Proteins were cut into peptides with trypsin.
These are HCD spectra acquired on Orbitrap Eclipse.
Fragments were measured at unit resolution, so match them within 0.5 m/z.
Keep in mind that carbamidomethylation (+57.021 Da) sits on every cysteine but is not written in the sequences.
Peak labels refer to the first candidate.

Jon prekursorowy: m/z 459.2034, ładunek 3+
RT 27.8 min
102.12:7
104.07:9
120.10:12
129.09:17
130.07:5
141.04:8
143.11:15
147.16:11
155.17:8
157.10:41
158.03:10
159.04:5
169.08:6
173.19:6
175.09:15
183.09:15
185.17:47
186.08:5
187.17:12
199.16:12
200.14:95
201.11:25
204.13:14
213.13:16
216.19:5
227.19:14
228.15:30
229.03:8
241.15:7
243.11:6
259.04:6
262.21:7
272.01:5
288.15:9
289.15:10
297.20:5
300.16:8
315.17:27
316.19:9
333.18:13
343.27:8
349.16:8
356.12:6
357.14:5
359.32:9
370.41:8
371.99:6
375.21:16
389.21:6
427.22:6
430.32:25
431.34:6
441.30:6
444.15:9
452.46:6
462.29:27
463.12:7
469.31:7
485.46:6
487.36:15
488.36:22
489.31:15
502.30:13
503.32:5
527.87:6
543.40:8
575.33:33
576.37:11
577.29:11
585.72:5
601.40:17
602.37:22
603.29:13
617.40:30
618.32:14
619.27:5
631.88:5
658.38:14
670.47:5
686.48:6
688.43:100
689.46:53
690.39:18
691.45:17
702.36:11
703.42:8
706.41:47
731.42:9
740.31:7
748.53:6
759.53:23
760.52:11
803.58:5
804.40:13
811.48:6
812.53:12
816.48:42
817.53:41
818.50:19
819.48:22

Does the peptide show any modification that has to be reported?
No reportable modification.

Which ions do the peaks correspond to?
y6: 617.40
y9^2 +REA: 487.36
b2 +QC: 289.15
b6: 759.53
b11^2: 601.40
y7 or b5: 688.43
y6 13C: 618.32
b6 13C: 760.52

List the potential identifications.
QCNREACGPAGR (confident)

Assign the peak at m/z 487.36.
The ion y9^2 accounts for m/z 487.36: the last 9 residues (REACGPAGR), charge 2+.

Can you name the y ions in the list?
y6 and y9.

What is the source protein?
Adhesion G protein-coupled receptor B1 (ADGRB1, O14514), residues 308 to 319.